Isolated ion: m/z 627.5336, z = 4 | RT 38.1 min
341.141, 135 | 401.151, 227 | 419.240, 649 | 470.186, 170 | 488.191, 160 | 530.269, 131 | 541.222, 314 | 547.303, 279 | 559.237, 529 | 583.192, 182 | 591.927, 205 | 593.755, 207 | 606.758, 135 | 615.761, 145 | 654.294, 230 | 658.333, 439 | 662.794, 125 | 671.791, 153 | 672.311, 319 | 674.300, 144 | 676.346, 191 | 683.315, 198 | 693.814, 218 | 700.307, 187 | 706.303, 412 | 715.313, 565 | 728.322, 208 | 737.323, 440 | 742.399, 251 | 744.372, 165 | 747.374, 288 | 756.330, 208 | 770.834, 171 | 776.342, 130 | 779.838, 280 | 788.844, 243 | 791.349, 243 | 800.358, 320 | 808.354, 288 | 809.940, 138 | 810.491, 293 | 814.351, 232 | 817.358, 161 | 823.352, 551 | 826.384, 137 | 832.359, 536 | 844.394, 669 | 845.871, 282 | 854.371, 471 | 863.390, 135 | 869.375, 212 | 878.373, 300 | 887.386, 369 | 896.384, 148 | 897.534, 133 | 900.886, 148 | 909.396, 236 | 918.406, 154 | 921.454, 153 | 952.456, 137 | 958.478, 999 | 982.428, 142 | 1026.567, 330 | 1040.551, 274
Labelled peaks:
419.240  y3 +PFR
547.303  y4 +Q
700.307  y5 +E[Cation:Al]
982.428  y8 +PNA
615.761  y10++ +TM[Oxidation]
693.814  y12++ +GV
737.323  y13++ +S
854.371  y15++ +SF
918.406  y16++ +Q
488.191  b5
559.237  b6 +A
672.311  b7 +L
530.269  y4-NH3
606.758  y10-H2O++
728.322  y13-H2O++
845.871  y15-NH3++
909.396  y16-H2O++
341.141  b4-H2O
470.186  b5-H2O
541.222  b6-H2O
Likeliest peptide: SAAEEALQSFSGVTM[Oxidation]PNAEQPFR + an aluminium ion in place of three protons (+23.958 Da) (site open)
Confidence: highly likely, 90%

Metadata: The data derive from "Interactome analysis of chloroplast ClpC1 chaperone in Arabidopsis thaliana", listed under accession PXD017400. Biological source: Arabidopsis thaliana. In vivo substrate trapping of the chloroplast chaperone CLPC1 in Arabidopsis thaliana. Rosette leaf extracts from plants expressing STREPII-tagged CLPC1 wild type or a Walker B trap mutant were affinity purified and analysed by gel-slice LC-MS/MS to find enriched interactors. Sample details: material: rosette leaf, StrepTactin affinity eluate. Digested with trypsin. These spectra were measured on Q Exactive.